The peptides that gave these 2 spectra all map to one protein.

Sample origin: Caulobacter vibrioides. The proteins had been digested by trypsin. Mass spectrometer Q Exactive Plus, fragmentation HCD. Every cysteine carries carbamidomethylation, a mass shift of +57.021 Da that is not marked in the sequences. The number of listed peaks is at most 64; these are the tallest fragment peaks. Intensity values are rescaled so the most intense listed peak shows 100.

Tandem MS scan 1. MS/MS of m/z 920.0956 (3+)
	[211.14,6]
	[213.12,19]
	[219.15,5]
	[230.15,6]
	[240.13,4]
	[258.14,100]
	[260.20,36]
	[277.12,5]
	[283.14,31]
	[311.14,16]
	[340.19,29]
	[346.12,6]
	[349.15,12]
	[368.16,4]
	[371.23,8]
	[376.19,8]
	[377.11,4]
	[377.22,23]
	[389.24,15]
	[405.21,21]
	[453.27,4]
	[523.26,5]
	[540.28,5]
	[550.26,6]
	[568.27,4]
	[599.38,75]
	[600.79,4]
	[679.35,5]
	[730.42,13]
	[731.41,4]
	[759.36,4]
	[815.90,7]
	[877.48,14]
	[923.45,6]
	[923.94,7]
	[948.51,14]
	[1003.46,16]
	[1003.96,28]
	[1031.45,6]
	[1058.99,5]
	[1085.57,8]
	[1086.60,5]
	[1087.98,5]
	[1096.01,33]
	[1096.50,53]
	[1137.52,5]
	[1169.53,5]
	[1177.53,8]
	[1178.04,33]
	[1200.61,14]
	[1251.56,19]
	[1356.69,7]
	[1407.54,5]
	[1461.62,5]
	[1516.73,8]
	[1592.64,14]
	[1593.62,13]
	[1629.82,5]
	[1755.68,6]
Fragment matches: 260.20 is y(2) | 389.24 is y(3) | 599.38 is y(5) | 730.42 is y(6) | 877.48 is y(7) | 948.51 is y(8) | 1085.57 is y(9) | 1200.61 is y(10) | 1356.69 is y(12) | 1516.73 is y(13) | 1629.82 is y(14) | 923.45 is y(16) 2+ | 1003.46 is y(17) 2+ | 1096.01 is y(19) 2+ | 1177.53 is y(20) 2+ | 258.14 is b(3) | 405.21 is b(4) | 568.27 is b(5) | 371.23 is y(3)-H2O | 1058.99 is y(18)-NH3 2+ | 240.13 is b(3)-H2O | 550.26 is b(5)-H2O | 230.15 is a(3) | 377.22 is a(4) | 540.28 is a(5) | 211.14 is internal-PI | 283.14 is internal-FY-CO | 311.14 is internal-FY | 340.19 is internal-PIE | 346.12 is internal-GQC | 349.15 is internal-YGQ | 368.16 is internal-FYG | 377.11 is internal-CSE | 453.27 is internal-PIEI | 1003.96 is y(17) 2+ M+1 | 1096.50 is y(19) 2+ M+1
Match: TGVFYGQCSELCGVDHAFMPIEIK
Conf.: very strong, 99%

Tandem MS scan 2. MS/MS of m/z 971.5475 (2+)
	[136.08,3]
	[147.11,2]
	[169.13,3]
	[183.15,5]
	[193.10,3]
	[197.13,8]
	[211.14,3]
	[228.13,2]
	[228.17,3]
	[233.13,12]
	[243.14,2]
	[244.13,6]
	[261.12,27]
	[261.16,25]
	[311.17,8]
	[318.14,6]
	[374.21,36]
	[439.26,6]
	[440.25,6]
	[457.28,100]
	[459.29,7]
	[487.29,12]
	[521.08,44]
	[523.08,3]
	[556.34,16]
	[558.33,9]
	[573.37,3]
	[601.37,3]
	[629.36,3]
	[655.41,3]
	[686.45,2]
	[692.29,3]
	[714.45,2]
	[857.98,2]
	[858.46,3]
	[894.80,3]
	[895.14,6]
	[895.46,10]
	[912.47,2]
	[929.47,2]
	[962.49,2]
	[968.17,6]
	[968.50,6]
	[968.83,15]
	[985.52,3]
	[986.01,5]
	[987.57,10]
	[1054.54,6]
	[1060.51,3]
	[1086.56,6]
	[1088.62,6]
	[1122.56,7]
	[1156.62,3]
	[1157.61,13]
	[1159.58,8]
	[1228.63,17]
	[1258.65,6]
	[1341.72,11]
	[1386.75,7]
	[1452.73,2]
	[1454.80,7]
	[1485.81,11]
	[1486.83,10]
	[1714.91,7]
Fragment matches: 147.11 is y(1) | 261.16 is y(2) | 457.28 is y(4) | 556.34 is y(5) | 655.41 is y(6) | 1086.56 is y(10) | 1157.61 is y(11) | 1228.63 is y(12) | 1341.72 is y(13) | 1454.80 is y(14) | 1714.91 is y(16) | 857.98 is y(16) 2+ | 228.17 is b(2) | 601.37 is b(5) | 714.45 is b(6) | 1156.62 is b(11) | 1386.75 is b(13) | 1485.81 is b(14) | 243.14 is y(2)-H2O | 244.13 is y(2)-NH3 | 439.26 is y(4)-H2O | 440.25 is y(4)-NH3 | 211.14 is b(2)-NH3 | 573.37 is a(5) | 169.13 is internal-VP-CO | 197.13 is internal-VP | 233.13 is internal-PY-CO | 261.12 is internal-PY | 311.17 is internal-PVN | 374.21 is internal-PYL | 487.29 is internal-PYLL | 558.33 is internal-PYLLA | 629.36 is internal-PYLLAA | 136.08 is immonium Y
Match: KVPYLLAADNAMVVPVNK
Conf.: very strong, 99%

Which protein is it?
Cytochrome c oxidase subunit 2 (coxB, A0A0H3CF54).

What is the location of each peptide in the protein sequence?
KVPYLLAADNAMVVPVNK (173-190), TGVFYGQCSELCGVDHAFMPIEIK (231-254).

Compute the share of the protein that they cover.
The covered part amounts to 42 of 309 residues (14%).